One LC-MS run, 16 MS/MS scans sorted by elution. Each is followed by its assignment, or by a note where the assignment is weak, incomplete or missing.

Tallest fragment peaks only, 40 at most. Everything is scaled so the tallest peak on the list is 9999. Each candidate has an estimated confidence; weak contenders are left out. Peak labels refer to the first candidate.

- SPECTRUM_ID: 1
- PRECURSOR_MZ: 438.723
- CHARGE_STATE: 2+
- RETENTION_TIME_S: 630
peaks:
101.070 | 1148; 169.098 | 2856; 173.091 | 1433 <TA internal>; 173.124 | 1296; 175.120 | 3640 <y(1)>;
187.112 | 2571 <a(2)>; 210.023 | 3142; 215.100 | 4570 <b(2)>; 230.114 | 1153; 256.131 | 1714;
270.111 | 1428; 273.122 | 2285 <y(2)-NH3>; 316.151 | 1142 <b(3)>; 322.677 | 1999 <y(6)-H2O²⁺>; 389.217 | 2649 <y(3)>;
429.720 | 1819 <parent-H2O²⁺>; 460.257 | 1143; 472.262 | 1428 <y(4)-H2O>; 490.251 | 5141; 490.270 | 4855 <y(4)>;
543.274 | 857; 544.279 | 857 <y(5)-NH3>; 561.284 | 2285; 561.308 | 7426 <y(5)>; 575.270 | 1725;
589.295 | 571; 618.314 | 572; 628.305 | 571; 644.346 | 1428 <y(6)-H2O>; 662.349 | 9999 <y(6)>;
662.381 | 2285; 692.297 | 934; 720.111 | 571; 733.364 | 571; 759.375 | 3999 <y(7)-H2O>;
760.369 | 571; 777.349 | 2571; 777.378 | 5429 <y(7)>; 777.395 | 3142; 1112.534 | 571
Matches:
#1 VDTATVDR (confidence 95%)
Matched intensity: 61% | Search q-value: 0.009 | Measured neutral mass: 875.431 Da | Order not fixed by the main ion series: V6-D7

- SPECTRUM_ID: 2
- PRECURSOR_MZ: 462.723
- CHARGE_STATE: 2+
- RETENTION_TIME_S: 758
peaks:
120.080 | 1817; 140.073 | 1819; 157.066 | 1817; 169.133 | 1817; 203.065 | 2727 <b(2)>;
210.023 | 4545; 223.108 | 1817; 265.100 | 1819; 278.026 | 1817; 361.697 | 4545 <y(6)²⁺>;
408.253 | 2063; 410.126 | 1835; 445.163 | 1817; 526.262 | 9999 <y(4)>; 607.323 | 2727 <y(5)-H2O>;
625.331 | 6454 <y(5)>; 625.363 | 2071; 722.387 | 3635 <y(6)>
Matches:
#1 SDPVSYTR (confidence 90%)
Matched intensity: 55% | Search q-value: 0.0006 | Measured neutral mass: 923.431 Da | Order not fixed by the main ion series: S1-D2, S5-R8

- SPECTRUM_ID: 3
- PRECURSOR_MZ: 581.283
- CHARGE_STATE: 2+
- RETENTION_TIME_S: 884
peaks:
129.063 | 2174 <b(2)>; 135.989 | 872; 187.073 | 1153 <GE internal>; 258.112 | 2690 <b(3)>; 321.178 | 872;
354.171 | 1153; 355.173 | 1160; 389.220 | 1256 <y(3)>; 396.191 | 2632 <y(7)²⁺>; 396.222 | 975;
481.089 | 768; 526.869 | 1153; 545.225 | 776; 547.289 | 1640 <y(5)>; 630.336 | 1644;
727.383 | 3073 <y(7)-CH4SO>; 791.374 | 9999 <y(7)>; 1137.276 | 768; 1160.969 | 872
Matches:
#1 AGELPM(ox)SAVDR (confidence 99%)
Matched intensity: 69% | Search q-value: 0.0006 | Measured neutral mass: 1160.551 Da | Order not fixed by the main ion series: A1-G2, P5-M6, S7-A8, V9-R11

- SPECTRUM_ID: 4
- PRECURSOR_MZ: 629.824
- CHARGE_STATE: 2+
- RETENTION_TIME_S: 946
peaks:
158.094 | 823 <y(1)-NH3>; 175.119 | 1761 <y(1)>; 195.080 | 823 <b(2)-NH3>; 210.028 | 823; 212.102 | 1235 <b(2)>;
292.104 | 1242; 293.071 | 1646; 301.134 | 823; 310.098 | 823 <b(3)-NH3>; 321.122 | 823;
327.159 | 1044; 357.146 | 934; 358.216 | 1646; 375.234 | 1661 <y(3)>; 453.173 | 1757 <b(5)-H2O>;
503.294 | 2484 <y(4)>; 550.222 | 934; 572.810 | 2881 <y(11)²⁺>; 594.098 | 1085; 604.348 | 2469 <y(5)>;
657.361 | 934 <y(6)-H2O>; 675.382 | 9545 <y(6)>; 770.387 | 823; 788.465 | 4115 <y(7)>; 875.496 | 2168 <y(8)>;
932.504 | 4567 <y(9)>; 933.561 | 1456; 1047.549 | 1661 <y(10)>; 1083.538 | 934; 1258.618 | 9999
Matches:
#1 NPDGSIATQSLR (confidence 99%)
Matched intensity: 62% | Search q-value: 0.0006 | Measured neutral mass: 1257.633 Da | Order not fixed by the main ion series: S10-L11

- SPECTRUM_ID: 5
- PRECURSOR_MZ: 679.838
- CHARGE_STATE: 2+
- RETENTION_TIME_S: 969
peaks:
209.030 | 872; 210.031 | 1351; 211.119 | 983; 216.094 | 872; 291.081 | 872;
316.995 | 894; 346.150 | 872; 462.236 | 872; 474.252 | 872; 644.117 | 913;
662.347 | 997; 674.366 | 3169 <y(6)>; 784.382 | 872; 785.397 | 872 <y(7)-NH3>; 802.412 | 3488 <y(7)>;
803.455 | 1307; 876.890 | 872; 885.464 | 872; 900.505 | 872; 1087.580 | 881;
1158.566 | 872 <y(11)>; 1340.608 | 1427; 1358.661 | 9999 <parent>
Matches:
#1 EAADGIQSLQGNR (confidence 85%)
Matched intensity: 51% | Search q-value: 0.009 | Measured neutral mass: 1357.661 Da | Order not fixed by the main ion series: E1-A2, A3-I6, S8-R13

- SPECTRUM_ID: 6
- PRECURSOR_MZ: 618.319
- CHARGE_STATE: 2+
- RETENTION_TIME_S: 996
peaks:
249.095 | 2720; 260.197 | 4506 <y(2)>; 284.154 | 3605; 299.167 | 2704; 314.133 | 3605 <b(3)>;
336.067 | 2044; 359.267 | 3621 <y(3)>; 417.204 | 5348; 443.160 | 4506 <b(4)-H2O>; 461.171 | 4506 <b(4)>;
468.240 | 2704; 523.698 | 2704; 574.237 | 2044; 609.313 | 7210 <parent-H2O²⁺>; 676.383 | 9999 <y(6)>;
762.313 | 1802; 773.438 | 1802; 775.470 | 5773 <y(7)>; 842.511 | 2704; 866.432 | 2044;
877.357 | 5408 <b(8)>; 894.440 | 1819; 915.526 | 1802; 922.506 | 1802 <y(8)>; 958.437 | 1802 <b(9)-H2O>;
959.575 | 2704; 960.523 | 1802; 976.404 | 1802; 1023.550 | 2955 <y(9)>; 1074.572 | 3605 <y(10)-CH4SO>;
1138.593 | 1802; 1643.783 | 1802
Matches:
#1 PDTM(ox)VTTDVIK (confidence 90%)
Matched intensity: 56% | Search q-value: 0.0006 | Measured neutral mass: 1234.623 Da | Order not fixed by the main ion series: P1-D2, T6-D8, I10-K11

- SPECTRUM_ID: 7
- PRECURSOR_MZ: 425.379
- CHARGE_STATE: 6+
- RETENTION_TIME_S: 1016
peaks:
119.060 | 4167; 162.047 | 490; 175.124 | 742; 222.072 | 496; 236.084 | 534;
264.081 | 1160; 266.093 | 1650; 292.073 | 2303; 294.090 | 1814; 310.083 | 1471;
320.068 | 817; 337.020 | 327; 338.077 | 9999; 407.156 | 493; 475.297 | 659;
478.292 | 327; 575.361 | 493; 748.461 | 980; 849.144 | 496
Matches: no peptide assigned
Measured neutral mass: 2546.230 Da

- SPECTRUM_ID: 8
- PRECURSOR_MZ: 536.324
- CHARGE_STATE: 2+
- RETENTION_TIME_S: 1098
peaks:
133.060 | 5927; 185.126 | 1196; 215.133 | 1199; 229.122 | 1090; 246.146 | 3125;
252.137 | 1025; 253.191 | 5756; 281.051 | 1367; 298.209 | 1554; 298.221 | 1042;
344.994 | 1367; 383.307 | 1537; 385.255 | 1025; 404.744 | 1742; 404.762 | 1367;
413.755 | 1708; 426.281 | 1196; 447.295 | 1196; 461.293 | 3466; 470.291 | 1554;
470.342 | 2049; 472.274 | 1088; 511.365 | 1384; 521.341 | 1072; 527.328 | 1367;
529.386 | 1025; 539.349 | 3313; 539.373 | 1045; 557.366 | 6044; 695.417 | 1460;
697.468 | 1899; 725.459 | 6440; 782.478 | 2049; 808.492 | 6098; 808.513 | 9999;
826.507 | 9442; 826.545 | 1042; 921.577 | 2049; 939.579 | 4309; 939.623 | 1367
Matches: unassigned
Measured neutral mass: 1070.633 Da

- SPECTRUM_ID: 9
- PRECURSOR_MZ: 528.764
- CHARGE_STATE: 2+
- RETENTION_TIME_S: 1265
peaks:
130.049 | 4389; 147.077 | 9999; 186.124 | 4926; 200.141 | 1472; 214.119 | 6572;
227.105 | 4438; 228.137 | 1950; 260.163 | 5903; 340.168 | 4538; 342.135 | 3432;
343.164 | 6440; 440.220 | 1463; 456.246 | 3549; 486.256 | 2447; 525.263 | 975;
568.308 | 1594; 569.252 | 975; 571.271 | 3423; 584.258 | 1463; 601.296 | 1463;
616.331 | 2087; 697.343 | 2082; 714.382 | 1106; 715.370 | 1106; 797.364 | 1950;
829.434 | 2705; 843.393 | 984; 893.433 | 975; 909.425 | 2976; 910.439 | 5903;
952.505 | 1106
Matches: unknown
Measured neutral mass: 1055.513 Da

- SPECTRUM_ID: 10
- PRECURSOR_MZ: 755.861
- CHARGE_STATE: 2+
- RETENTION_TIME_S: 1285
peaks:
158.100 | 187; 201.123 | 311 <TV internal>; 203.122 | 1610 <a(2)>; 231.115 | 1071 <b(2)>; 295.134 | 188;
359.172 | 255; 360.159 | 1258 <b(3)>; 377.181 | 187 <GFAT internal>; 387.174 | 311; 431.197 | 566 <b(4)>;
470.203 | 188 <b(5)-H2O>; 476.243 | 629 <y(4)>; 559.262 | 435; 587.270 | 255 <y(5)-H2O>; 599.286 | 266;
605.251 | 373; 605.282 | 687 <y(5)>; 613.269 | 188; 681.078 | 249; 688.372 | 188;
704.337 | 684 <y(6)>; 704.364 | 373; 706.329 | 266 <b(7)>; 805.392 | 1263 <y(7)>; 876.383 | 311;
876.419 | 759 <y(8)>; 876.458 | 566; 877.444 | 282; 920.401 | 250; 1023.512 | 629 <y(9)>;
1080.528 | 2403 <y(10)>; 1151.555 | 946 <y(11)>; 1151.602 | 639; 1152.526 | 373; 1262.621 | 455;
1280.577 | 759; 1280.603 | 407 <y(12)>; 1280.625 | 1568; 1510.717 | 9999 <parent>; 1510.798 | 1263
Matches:
#1 MVEAGFATVEDVDK (confidence 99%)
Matched intensity: 72% | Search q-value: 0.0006 | Measured neutral mass: 1509.707 Da | Order not fixed by the main ion series: M1-V2, D11-K14

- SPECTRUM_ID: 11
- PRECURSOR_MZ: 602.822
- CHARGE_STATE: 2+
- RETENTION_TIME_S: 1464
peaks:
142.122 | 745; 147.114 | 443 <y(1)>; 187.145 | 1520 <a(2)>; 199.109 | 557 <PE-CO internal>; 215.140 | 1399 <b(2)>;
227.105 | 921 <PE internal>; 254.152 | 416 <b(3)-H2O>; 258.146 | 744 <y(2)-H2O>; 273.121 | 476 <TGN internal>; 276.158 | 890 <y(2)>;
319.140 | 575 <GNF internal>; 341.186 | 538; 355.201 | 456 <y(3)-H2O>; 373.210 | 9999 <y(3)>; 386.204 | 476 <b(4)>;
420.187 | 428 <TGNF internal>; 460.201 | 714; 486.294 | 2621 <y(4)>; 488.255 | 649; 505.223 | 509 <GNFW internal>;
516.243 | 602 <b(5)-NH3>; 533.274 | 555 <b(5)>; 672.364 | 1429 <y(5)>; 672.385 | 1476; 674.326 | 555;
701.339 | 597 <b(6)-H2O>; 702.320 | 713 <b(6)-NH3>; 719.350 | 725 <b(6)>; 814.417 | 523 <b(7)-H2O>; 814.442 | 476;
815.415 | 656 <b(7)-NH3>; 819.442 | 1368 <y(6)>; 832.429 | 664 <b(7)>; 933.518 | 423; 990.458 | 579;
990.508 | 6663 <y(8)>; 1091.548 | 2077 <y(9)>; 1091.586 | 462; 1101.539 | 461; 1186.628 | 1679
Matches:
#1 LTGNFWLPEK (confidence 99%)
Matched intensity: 82% | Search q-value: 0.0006 | Measured neutral mass: 1203.629 Da | Order not fixed by the main ion series: G3-N4

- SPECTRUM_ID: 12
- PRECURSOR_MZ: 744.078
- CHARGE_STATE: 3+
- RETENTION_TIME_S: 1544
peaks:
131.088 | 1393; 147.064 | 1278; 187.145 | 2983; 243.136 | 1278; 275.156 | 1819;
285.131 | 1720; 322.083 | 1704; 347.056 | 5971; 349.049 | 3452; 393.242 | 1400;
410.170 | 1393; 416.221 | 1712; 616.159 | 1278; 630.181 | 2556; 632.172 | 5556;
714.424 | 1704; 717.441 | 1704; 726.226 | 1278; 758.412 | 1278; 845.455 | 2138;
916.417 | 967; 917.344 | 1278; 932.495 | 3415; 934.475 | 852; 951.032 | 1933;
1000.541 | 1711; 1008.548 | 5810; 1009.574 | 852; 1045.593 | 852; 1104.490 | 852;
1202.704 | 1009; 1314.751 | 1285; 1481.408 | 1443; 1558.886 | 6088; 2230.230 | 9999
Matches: unknown
Measured neutral mass: 2229.212 Da

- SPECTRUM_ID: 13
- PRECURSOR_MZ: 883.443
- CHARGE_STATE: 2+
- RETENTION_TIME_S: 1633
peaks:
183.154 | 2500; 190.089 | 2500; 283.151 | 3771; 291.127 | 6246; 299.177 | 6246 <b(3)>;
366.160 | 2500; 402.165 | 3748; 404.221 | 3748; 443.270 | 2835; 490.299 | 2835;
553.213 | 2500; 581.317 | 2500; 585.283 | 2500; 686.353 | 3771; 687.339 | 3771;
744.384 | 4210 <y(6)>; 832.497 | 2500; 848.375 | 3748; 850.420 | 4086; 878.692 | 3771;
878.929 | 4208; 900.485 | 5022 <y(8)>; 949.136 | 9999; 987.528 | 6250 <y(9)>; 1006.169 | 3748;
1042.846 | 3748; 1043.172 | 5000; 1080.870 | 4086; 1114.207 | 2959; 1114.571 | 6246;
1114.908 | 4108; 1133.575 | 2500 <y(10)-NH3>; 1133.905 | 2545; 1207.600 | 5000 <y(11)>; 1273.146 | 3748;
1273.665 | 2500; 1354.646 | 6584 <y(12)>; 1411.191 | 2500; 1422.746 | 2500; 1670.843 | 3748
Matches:
#1 NALIM(ox)GYSGVYSSFLK (confidence 85%)
Matched intensity: 23% | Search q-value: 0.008 | Measured neutral mass: 1764.871 Da | Order not fixed by the main ion series: N1-L3, G6-Y7, G9-V10, Y11-K16

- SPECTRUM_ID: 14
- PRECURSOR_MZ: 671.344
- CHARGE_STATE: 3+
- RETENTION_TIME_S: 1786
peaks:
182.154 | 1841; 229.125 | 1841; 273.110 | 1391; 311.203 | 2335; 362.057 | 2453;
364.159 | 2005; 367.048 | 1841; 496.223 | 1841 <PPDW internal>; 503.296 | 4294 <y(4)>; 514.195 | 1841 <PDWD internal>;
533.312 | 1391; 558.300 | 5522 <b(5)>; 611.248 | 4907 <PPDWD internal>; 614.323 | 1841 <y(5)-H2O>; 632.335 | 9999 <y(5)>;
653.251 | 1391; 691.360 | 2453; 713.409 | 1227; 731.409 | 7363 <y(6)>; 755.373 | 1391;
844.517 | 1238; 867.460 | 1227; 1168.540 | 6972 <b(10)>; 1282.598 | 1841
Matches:
#1 LPFAEPPDWDLVESQLR (confidence 90%)
Matched intensity: 63% | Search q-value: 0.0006 | Measured neutral mass: 2011.010 Da | Order not fixed by the main ion series: L1-E5, P6-D10, S14-R17

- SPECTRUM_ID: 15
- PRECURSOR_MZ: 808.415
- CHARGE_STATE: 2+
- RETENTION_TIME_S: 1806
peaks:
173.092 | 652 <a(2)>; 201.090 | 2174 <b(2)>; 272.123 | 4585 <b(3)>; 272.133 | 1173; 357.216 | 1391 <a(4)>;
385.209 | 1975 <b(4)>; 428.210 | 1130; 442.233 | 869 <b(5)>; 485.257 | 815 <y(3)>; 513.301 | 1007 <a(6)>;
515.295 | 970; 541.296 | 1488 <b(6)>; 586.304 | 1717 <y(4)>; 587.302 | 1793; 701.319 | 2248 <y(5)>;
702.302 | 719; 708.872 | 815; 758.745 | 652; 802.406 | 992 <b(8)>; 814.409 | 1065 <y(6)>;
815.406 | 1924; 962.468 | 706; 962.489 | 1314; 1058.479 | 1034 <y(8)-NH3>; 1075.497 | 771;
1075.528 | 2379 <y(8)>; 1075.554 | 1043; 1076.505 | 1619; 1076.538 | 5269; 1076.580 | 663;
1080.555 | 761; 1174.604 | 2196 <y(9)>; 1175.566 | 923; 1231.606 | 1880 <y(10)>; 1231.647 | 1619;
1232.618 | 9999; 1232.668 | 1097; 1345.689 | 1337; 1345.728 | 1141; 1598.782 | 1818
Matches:
#1 AEAIGVNFIDTYFR (confidence 99%)
Matched intensity: 42% | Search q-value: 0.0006 | Measured neutral mass: 1614.815 Da | Order not fixed by the main ion series: A1-E2, N7-F8, Y12-R14

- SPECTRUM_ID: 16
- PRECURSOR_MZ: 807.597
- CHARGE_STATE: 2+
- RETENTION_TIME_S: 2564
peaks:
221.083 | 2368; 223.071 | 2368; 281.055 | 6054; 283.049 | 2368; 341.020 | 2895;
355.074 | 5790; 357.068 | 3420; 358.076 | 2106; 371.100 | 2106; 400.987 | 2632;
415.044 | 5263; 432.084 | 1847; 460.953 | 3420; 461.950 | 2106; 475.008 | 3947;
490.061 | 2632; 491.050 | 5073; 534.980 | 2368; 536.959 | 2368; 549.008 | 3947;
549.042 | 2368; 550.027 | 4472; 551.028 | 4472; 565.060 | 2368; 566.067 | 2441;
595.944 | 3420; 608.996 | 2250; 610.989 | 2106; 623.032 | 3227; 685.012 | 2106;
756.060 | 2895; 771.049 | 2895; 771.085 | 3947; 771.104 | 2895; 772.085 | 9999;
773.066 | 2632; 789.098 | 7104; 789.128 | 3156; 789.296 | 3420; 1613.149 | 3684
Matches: no peptide assigned
Measured neutral mass: 1613.179 Da

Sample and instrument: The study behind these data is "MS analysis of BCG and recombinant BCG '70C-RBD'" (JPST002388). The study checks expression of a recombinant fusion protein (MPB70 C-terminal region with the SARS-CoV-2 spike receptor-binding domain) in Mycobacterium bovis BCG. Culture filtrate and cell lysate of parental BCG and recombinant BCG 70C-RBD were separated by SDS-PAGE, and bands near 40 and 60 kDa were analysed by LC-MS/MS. Protease used: trypsin. Instrument: TripleTOF 5600.